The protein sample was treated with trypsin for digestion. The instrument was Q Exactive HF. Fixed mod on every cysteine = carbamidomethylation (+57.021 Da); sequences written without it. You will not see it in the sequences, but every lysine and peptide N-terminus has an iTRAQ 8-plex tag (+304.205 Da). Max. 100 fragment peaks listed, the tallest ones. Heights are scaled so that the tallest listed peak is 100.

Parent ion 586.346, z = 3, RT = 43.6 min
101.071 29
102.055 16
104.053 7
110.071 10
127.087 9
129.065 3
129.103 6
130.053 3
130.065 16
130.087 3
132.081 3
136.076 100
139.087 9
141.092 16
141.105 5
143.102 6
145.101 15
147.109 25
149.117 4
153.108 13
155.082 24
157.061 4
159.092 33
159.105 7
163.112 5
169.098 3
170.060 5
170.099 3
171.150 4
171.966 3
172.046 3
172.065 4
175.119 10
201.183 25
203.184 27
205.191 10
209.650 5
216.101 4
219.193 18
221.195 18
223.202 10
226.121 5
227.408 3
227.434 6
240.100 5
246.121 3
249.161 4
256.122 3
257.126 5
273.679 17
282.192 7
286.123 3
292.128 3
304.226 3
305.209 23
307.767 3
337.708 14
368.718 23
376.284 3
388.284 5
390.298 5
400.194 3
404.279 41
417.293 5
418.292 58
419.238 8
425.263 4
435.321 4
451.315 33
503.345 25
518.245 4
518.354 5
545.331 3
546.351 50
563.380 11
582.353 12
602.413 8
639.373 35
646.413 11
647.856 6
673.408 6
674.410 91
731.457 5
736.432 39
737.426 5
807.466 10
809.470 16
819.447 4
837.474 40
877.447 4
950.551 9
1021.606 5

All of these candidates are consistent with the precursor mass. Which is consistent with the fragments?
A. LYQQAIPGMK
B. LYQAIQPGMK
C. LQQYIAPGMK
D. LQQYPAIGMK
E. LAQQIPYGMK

Choice C, LQQYIAPGMK.

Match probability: 0.99
Peak labels: 101.071 (imm Q), 104.053 (imm M), 127.087 (PG-28 internal), 136.076 (imm Y), 155.082 (PG internal), 292.128 (QY internal), 305.209 (tag ion), 368.718 (y(4)^2), 390.298 (a(1)), 418.292 (b(1)), 451.315 (y(1)), 518.354 (a(2)), 546.351 (b(2)), 582.353 (y(2)), 639.373 (y(3)), 646.413 (a(3)), 674.410 (b(3)), 736.432 (y(4)), 807.466 (y(5)), 819.447 (b(4)-18), 837.474 (b(4)), 950.551 (b(5)), 1021.606 (b(6))